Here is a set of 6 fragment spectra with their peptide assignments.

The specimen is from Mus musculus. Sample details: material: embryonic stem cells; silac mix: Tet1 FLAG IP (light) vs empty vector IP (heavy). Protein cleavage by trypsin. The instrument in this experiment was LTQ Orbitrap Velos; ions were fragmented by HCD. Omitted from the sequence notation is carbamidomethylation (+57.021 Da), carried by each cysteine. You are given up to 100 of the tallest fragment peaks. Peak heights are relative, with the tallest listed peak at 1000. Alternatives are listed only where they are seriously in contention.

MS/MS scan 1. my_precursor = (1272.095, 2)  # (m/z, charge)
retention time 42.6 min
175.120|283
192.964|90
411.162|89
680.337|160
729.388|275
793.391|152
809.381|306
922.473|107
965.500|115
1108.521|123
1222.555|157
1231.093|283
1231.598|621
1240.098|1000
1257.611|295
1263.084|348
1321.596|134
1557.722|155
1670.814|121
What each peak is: [(175.120, "y1"), (411.162, "internal GSHE"), (680.337, "b7"), (729.388, "y6-CH4SO"), (793.391, "y6"), (809.381, "b8"), (922.473, "b9"), (1108.521, "y19(2+)"), (1222.555, "b12"), (1240.098, "precursor-CH4SO(2+)"), (1263.084, "precursor-H2O(2+)"), (1321.596, "y10"), (1670.814, "y14-CH4SO")]
First choice: EVVAGSHELGQDYEHVTM[Oxidation]LQER
ID confidence: 90%
Chemical formula: C107H167N31O39S
Source protein: Spectrin beta chain, non-erythrocytic 1 (Sptbn1, Q62261)
Observed mass: 2542.175 Da

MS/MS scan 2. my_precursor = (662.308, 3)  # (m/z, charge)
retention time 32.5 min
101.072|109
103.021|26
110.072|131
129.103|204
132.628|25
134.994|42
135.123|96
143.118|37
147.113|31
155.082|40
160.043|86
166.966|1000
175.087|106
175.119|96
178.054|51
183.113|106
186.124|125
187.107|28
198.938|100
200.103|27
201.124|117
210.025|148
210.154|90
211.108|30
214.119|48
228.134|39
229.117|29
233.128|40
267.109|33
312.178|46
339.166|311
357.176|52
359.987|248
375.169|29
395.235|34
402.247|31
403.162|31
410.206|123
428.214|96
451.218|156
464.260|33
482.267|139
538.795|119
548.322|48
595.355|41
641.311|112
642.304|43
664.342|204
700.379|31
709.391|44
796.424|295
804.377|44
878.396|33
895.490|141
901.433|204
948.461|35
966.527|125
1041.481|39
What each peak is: [(110.072, "immonium H"), (175.119, "y1"), (186.124, "a2"), (214.119, "b2"), (312.178, "y2"), (451.218, "y7(2+)"), (464.260, "b4"), (641.311, "y5"), (804.377, "y6"), (878.396, "b8-H2O"), (901.433, "y7")]
First choice: NVIHESSESTPYNTNHR
ID confidence: 90%
Chemical formula: C82H125N27O31
Observed mass: 1983.902 Da

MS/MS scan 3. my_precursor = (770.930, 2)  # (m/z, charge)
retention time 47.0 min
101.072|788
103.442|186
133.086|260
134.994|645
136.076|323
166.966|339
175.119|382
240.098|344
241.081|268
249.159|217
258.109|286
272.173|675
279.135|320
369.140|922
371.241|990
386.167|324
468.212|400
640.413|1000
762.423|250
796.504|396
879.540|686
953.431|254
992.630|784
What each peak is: [(101.072, "a1"), (175.119, "y1"), (240.098, "b2-H2O"), (241.081, "b2-NH3"), (258.109, "b2"), (369.140, "b3-NH3"), (371.241, "y3"), (386.167, "b3"), (468.212, "b4-NH3"), (640.413, "y6"), (762.423, "precursor-NH3(2+)"), (796.504, "y8"), (879.540, "y9-CH4SO"), (992.630, "y10-CH4SO")]
First choice: QEQVLM[Oxidation]GVGLVPVR
ID confidence: 90%
Chemical formula: C67H117N19O20S
Source protein: RE1-silencing transcription factor (Rest, Q8VIG1)
Observed mass: 1539.845 Da

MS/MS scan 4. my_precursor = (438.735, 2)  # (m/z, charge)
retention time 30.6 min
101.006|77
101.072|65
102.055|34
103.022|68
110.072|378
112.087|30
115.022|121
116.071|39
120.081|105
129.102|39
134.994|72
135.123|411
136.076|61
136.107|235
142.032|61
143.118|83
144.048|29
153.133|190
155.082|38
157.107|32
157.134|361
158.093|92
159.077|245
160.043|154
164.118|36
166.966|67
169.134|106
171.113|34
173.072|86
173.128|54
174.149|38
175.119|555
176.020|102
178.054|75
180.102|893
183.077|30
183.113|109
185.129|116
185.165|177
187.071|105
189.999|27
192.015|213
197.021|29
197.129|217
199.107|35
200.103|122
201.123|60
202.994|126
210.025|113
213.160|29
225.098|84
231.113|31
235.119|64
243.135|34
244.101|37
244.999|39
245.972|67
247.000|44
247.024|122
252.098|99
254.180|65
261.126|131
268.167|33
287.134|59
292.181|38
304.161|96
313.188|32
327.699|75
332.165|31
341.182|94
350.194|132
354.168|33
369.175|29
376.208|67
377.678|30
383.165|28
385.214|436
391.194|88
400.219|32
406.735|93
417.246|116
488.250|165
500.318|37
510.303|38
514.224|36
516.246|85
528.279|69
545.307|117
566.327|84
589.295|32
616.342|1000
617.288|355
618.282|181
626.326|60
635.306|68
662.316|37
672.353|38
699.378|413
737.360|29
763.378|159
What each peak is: [(101.072, "immonium Q"), (102.055, "immonium E"), (112.087, "immonium R-NH3"), (157.107, "y1-H2O"), (158.093, "y1-NH3"), (175.119, "y1"), (197.129, "b2-CH4SO"), (261.126, "b2"), (268.167, "b3-CH4SO"), (287.134, "y2-NH3"), (304.161, "y2"), (313.188, "internal AQI"), (332.165, "b3"), (400.219, "y3-NH3"), (406.735, "precursor-CH4SO(2+)"), (417.246, "y3"), (528.279, "y4-NH3"), (545.307, "y4"), (616.342, "y5"), (699.378, "y6-CH4SO"), (763.378, "y6")]
First choice: IM[Oxidation]AQIER
ID confidence: 99%
Chemical formula: C36H65N11O12S
Observed mass: 875.455 Da

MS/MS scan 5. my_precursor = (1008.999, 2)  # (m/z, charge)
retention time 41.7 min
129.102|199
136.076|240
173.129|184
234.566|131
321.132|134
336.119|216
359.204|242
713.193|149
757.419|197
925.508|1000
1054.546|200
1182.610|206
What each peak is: [(136.076, "immonium Y"), (173.129, "a2"), (336.119, "internal YGD"), (359.204, "y3"), (757.419, "y7"), (925.508, "y9"), (1054.546, "y10"), (1182.610, "y11")]
First choice: SIYGDAEVQEPAPSLTPSR
ID confidence: 90%
Chemical formula: C87H137N23O32
Source protein: MISP family member 3 (Misp3, A0A087WQ89)
Observed mass: 2015.983 Da

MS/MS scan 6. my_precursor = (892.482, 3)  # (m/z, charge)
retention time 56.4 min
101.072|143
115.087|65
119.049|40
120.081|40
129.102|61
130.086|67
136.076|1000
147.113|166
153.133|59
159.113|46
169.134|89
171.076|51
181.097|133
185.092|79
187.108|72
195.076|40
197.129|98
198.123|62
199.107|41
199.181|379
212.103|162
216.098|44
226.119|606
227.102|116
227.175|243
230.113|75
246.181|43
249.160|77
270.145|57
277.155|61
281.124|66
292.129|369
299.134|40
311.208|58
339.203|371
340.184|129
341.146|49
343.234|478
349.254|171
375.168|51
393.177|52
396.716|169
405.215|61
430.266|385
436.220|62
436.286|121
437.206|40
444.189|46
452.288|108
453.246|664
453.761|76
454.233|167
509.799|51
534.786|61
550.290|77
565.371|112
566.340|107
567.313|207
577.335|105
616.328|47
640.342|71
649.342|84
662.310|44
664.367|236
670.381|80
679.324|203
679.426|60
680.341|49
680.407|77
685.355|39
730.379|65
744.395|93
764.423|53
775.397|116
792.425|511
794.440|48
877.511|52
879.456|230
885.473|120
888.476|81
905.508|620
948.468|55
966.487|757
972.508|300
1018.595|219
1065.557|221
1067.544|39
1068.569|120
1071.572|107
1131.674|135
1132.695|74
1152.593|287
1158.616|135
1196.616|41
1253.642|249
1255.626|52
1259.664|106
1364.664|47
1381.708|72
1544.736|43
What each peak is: [(101.072, "immonium Q"), (120.081, "immonium F"), (129.102, "y1-H2O"), (130.086, "y1-NH3"), (136.076, "immonium Y"), (147.113, "y1"), (159.113, "internal SV-CO"), (169.134, "internal PV-CO"), (185.092, "internal SP"), (187.108, "internal SV"), (197.129, "internal PV"), (198.123, "internal PQ-CO"), (199.107, "internal PE-CO"), (199.181, "a2"), (212.103, "internal NP"), (216.098, "internal SQ"), (226.119, "internal PQ"), (227.102, "internal PE"), (227.175, "b2"), (230.113, "internal QT"), (246.181, "y2"), (249.160, "internal LY-CO"), (277.155, "internal LY"), (292.129, "internal YQ"), (339.203, "internal LPQ"), (340.184, "internal PEL"), (341.146, "internal NPE"), (343.234, "y3"), (375.168, "internal YQT-H2O"), (393.177, "internal YQT"), (396.716, "y7(2+)"), (405.215, "internal LYQ"), (430.266, "y4"), (452.288, "b4"), (453.246, "internal PQIN"), (454.233, "internal INPE"), (565.371, "b5"), (577.335, "y5"), (664.367, "y6"), (744.395, "internal PELLYQ"), (775.397, "y7-NH3"), (792.425, "y7"), (877.511, "a8"), (879.456, "y8"), (888.476, "b8-NH3"), (905.508, "b8"), (966.487, "y9"), (1018.595, "b9"), (1065.557, "y10"), (1131.674, "b10"), (1152.593, "y11"), (1253.642, "y12"), (1364.664, "y13-NH3"), (1381.708, "y13")]
First choice: ILPQINPELLYQTSVSSQSFSPVK
ID confidence: 99%
Chemical formula: C122H195N29O38
Source protein: MORC family CW-type zinc finger protein 3 (Morc3, F7BJB9)
Observed mass: 2674.424 Da